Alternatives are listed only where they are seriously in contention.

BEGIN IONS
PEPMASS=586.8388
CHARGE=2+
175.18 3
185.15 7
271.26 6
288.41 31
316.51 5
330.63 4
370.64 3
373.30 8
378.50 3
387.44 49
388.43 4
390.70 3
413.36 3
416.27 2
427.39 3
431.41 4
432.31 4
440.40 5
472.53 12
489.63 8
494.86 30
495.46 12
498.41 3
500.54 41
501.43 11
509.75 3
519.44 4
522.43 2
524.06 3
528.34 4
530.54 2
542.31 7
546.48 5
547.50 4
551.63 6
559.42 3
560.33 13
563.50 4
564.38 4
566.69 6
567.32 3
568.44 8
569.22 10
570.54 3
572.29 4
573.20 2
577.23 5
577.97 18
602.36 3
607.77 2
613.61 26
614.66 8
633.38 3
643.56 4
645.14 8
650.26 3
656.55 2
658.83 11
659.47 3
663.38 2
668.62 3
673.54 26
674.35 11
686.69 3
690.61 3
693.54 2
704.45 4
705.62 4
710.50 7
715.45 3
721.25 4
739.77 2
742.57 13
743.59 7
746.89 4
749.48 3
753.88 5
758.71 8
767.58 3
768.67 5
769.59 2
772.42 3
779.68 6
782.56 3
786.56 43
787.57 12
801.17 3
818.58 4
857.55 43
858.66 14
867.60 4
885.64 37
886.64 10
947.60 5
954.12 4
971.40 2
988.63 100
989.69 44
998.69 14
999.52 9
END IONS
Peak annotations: y1 +R = 175.18, y3 +VL = 387.44, y4 +L = 500.54, y5 +I = 613.61, y6 +E = 742.57, y7 +D = 857.55, y8 +M = 988.63, y8^2 = 494.86, b4 = 431.41, b5 +E = 560.33, b6 +I = 673.54, b7 +L = 786.56, b8 +V = 885.64, b9 +L = 998.69, b4-H2O = 413.36, b8-H2O = 867.60, y2 or a3 = 288.41, precursor-H2O^2 = 577.97, y3 13C = 388.43, y4 13C = 501.43, y5 13C = 614.66, b6 13C = 674.35, y6 13C = 743.59, b7 13C = 787.57, y7 13C = 858.66, b8 13C = 886.64, y8 13C = 989.69, b9 13C = 999.52
ID: AIMDEILVLR
Certainty: 0.99
Modifications: none | Chemical formula: C52H93N13O15S | Calculated monoisotopic mass: 1171.6635 Da | Matched intensity: 66% | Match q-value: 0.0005 | Observed mass: 1171.663 Da

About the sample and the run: Species listed for the study: Bathymodiolus thermophilus and Bathymodiolus azoricus. Experimental condition: material: gill tissue. Proteolysis: trypsin. Low-resolution MS/MS; allow 0.5 m/z on fragment masses.